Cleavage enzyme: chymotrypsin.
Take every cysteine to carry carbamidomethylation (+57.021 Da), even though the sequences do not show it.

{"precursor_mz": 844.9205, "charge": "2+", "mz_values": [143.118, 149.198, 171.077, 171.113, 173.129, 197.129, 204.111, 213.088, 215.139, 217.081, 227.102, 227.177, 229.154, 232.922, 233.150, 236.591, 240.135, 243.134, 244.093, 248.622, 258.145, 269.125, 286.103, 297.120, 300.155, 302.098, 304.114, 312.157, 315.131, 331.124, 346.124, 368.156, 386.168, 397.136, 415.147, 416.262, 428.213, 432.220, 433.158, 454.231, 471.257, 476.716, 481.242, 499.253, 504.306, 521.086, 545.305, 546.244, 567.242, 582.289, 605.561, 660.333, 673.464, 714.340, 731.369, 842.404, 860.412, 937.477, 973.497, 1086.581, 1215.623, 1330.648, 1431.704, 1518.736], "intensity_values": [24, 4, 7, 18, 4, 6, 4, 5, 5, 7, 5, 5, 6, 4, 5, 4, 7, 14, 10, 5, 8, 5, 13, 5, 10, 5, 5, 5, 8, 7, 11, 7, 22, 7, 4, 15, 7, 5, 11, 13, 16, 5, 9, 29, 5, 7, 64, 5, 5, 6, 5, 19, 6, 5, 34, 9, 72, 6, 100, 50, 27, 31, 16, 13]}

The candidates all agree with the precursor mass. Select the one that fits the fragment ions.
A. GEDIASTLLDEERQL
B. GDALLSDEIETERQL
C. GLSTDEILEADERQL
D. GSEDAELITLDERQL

Answer: C

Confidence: very high
Assigned peaks: 143.12 -> a2+, 171.11 -> b2+, 217.08 -> internal-TD, 227.18 -> internal-IL, 240.14 -> b3-H2O+, 243.13 -> y2-NH3+, 258.15 -> b3+, 286.10 -> internal-STD-H2O, 304.11 -> internal-STD, 346.12 -> internal-TDE, 416.26 -> y3+, 433.16 -> internal-STDE, 545.31 -> y4+, 660.33 -> y5+, 714.34 -> y6-NH3+, 731.37 -> y6+, 842.40 -> y7-H2O+, 860.41 -> y7+, 973.50 -> y8+, 1086.58 -> y9+, 1215.62 -> y10+, 1330.65 -> y11+, 1431.70 -> y12+, 1518.74 -> y13+